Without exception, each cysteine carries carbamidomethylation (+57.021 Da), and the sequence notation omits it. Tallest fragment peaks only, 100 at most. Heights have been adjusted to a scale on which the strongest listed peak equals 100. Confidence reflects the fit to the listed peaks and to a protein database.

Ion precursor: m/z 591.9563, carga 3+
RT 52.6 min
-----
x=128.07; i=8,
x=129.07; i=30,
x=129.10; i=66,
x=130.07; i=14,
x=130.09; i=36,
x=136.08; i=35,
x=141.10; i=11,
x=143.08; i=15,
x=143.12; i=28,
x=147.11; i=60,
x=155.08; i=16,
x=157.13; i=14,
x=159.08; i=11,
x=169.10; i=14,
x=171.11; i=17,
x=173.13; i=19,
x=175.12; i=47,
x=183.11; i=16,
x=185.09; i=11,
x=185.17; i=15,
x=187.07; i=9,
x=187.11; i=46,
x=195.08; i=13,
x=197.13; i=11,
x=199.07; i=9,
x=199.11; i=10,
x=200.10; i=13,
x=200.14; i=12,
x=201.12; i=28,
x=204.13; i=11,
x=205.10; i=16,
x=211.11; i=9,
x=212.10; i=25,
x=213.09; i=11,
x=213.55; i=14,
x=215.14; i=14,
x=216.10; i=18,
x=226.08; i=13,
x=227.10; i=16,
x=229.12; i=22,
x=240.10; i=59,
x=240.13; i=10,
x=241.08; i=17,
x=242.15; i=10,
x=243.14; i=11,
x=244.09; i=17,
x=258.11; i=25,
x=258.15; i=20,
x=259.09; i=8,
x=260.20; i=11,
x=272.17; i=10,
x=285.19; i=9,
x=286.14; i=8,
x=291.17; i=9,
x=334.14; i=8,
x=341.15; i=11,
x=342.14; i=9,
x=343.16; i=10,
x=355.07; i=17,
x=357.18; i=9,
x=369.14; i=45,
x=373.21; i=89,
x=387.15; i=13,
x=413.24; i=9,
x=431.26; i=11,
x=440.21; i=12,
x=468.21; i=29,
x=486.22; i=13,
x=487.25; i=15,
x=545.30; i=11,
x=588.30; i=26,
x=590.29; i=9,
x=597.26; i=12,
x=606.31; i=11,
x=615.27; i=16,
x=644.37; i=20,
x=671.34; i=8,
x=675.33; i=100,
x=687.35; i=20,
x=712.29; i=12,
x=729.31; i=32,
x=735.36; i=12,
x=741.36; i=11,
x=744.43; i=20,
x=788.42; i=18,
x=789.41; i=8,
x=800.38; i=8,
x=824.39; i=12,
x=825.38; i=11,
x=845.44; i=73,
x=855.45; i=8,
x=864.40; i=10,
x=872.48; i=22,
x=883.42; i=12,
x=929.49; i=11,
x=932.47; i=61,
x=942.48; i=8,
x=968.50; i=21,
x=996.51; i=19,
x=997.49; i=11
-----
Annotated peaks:
147.11,y1 +K
373.21,y3 +PE
187.11,y3++
487.25,y4 +N
588.30,y5 +T
675.33,y6 +S
788.42,y7 +L
845.44,y8 +G
932.47,y9 +S
258.11,b2 +EQ
387.15,b3 +E
486.22,b4 +V
615.27,b5 +E
729.31,b6 +N
129.10,y1-H2O
130.09,y1-NH3
258.15,y2-H2O
286.14,y5-NH3++
240.10,b2-H2O
241.08,b2-NH3
369.14,b3-H2O
468.21,b4-H2O
597.26,b5-H2O
143.12,int. GL-CO
171.11,int. GL
173.13,int. LS-CO
183.11,int. LS-H2O
199.11,int. PE-CO
201.12,int. LS
211.11,int. EV-H2O
212.10,int. NP
216.10,int. TN
226.08,int. EN-H2O
227.10,int. PE
229.12,int. EV
244.09,int. EN
341.15,int. NPE
343.16,int. VEN
357.18,int. QEV
Matches:
1. EQEVENLSGLSTNPEK [99%]
Molecular formula: C73H120N20O31 | Calculated monoisotopic mass: 1772.8428 Da | Precursor error: +2.4 ppm | Explained intensity: 58% | Backbone bonds with an ion: 13 of 15 | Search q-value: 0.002 | Neutral mass: 1772.847 Da | Termini: one end was not made by the enzyme | Residues the ladder does not order: E1-Q2, P14-E15

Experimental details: Organism of origin: Homo sapiens. The study maps proteins released by human myeloid cells undergoing TNF-induced apoptosis or necroptosis using label-free proteomics in time-course experiments. These runs are total proteomes of cells treated with vehicle, a caspase inhibitor, or TNF plus a SMAC mimetic for 1 to 7 hours. Experimental condition: time: 7 h; method: label-free. Proteins were digested with trypsin. The peptide ions were fragmented by HCD.